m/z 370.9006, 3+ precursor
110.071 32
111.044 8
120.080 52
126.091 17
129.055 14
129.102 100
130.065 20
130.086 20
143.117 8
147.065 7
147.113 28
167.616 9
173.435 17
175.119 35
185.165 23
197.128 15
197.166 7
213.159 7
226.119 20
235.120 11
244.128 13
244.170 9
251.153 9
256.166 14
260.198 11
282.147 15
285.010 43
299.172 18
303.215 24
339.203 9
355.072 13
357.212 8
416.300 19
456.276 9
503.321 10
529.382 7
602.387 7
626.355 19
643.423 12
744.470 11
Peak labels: [(147.113, "y1 +K"), (260.198, "y2 +I"), (503.321, "y4 +DK"), (602.387, "y5 +V"), (299.172, "b3 +[Acetyl]-KAG"), (129.102, "y1-H2O"), (130.086, "y1-NH3"), (282.147, "b3-NH3"), (143.117, "a1")]
Candidate sequences: {"[Acetyl]-KAGPIVDKIK": 0.55}

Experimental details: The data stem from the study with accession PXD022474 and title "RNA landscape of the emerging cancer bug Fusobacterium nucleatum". organism=Fusobacterium nucleatum subsp. nucleatum ATCC 23726. Conditions of this sample: strain: ATCC 23726. Proteolysis: trypsin. Fragmentation: HCD; instrument: Orbitrap Fusion.